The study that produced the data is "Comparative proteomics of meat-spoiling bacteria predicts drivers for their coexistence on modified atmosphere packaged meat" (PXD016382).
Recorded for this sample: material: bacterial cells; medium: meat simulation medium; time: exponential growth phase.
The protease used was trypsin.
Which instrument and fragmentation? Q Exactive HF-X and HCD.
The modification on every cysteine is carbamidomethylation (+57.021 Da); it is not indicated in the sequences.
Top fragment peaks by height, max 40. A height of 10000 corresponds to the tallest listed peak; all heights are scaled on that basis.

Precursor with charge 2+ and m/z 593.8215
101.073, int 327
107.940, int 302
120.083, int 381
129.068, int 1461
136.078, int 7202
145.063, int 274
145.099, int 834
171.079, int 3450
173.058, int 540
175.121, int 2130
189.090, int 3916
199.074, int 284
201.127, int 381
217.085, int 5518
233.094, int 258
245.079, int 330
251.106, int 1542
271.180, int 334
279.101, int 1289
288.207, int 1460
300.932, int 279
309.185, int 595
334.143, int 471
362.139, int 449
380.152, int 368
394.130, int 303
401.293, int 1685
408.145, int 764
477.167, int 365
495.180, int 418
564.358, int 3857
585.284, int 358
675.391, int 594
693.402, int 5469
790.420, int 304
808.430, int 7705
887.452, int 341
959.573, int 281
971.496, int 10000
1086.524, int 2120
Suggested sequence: ISVGIM(ox)YM(ox)IK
Confidence: 0.45
Interpreted peaks: y_7 (887.452), b_2 (201.127), Imm-Y (136.078)